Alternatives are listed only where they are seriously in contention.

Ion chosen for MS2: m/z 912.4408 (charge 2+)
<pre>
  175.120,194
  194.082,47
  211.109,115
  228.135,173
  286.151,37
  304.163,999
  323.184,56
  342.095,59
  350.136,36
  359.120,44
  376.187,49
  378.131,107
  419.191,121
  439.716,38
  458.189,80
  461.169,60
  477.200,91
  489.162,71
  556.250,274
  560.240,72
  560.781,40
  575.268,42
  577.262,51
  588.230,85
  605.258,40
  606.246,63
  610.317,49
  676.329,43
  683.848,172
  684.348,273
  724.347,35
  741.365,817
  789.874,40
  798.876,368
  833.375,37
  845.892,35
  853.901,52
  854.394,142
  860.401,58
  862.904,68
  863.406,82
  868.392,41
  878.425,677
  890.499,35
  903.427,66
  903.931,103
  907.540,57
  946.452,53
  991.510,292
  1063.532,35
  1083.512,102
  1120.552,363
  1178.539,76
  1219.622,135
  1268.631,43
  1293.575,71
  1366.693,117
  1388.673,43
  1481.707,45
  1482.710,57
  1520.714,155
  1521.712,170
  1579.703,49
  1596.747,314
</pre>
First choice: VQDDFVEIHGKHN[Deamidated]ER
Confidence: near certain
PTMs: deamidation on N13 | Chemical formula: C78H118N24O27 | Error: +4.0 ppm | Explained intensity: 88% | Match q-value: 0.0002 | Protein's organism: Homo sapiens | Precursor neutral mass: 1822.867 Da
What each peak is:
<pre>
  175.120,194 y1
  194.082,47 ?
  211.109,115 b2-NH3
  228.135,173 b2
  286.151,37 y2-H2O
  304.163,999 y2
  323.184,56 int HGK
  342.095,59 ?
  350.136,36 ?
  359.120,44 int QDD
  376.187,49 int FVE
  378.131,107 int DDF
  419.191,121 y3
  439.716,38 y7 2+
  458.189,80 b4
  461.169,60 ?
  477.200,91 int DDFV
  489.162,71 ?
  556.250,274 y4
  560.240,72 ?
  560.781,40 y9 2+
  575.268,42 ?
  577.262,51 a5
  588.230,85 b5-NH3
  605.258,40 b5
  606.246,63 ?
  610.317,49 y10 2+
  676.329,43 ?
  683.848,172 y11 2+
  684.348,273 y5
  724.347,35 ?
  741.365,817 y6
  789.874,40 y13-H2O 2+
  798.876,368 y13 2+
  833.375,37 b7
  845.892,35 ?
  853.901,52 y14-H2O 2+
  854.394,142 y14-NH3 2+
  860.401,58 ?
  862.904,68 y14 2+
  863.406,82 y14 2+ 13C
  868.392,41 ?
  878.425,677 y7
  890.499,35 ?
  903.427,66 prec-H2O 2+
  903.931,103 prec-NH3 2+
  907.540,57 ?
  946.452,53 b8
  991.510,292 y8
  1063.532,35 ?
  1083.512,102 b9
  1120.552,363 y9
  1178.539,76 ?
  1219.622,135 y10
  1268.631,43 b11
  1293.575,71 ?
  1366.693,117 y11
  1388.673,43 b12-NH3
  1481.707,45 y12
  1482.710,57 y12 13C
  1520.714,155 b13
  1521.712,170 b13 13C
  1579.703,49 ?
  1596.747,314 y13
</pre>

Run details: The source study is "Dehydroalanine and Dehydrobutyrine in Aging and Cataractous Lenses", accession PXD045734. Sample source (organism): Homo sapiens. The study quantifies dehydroalanine and dehydrobutyrine modifications on human lens proteins as a function of donor age and age-related nuclear cataract. Lenses from donors of different age groups, with or without cataract, were dissected into regions and fractionated by solubility before label-free proteomics. The sample: material: lens fiber cells; extract: urea-insoluble fraction; lens region: outer nucleus. Protease: trypsin. Spectra were recorded on Q Exactive using HCD fragmentation.